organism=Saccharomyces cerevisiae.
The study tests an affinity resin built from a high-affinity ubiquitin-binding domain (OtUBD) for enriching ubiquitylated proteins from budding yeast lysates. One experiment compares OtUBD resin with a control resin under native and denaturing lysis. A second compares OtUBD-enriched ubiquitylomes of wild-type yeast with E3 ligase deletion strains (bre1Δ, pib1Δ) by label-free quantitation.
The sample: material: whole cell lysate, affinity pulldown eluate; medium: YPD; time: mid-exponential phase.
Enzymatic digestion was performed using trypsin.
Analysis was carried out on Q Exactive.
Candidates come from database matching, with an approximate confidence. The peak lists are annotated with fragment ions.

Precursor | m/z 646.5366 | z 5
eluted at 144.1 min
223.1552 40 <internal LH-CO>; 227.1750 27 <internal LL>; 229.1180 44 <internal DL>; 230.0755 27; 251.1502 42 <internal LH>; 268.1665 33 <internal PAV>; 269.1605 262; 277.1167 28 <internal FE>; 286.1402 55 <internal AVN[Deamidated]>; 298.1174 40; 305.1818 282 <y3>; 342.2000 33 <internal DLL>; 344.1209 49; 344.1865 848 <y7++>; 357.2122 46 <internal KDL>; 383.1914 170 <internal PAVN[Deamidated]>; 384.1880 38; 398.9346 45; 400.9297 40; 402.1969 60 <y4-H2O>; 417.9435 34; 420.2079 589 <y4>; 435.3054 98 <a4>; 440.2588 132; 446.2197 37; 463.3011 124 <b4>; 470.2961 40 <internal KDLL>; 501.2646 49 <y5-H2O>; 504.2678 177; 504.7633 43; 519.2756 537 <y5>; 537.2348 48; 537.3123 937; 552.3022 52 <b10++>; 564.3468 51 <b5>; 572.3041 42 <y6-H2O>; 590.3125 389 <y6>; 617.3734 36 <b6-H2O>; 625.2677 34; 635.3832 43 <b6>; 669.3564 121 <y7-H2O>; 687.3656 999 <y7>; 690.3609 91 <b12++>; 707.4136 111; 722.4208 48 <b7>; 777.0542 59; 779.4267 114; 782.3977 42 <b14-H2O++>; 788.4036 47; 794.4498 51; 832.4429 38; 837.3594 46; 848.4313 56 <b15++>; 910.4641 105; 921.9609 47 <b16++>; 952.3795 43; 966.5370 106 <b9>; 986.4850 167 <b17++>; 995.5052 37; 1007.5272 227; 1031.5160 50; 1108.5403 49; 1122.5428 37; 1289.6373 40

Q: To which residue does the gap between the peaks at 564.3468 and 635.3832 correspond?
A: A gap of 71.0364 fits alanine (A), residue mass 71.0371.

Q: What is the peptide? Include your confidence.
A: IVLHTASPFHFETTNFEKDLLTPAVN[Deamidated]GTK
Certainty: very high

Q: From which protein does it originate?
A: NADPH-dependent aldehyde reductase ARI1 (ARI1, P53111), residues 81 to 109.

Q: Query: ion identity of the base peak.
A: You are looking at y7 at m/z 687.3656, which corresponds to the last 7 residues (PAVNGTK), charge 1+.